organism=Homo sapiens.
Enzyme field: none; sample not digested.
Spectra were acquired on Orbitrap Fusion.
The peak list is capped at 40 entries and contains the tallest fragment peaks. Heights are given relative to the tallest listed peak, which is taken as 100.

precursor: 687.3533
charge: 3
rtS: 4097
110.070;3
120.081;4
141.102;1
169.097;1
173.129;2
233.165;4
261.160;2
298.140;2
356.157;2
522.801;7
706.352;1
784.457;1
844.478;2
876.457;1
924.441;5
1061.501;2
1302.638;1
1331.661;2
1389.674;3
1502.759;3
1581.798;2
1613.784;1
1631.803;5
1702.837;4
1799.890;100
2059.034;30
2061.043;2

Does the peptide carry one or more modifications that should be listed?
No, none to report.

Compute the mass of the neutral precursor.
2059.038 Da, found by subtracting 1.00728 from the m/z and multiplying the difference by 3.

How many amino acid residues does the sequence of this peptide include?
Number of residues: 18.

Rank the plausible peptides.
FLPAELSLQHPETQIHAE
Assignment confidence: 99%
Alternative assignments: none

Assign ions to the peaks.
immonium H = 110.070, immonium F = 120.081, internal PA-28 = 141.102, internal PA = 169.097, a2 = 233.165, b2 = 261.160, internal PAE = 298.140, y3 = 356.157, internal PETQIH = 706.352, y8 = 924.441, y9 = 1061.501, y11 = 1302.638, y12 = 1389.674, y13 = 1502.759, y14-18 = 1613.784, y14 = 1631.803, y15 = 1702.837, y16 = 1799.890

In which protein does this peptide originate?
Rho GTPase-activating protein 32 (ARHGAP32, A7KAX9), residues 2070 to 2087.

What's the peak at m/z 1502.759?
The peak at m/z 1502.759 belongs to y13, i.e. the last 13 residues (LSLQHPETQIHAE), charge 1+.

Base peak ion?
The annotation at m/z 1799.890 is y16, which stands for the last 16 residues (PAELSLQHPETQIHAE), charge 1+.

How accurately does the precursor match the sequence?
Taking 687.3531 as the calculated m/z, the error equals +0.3 ppm.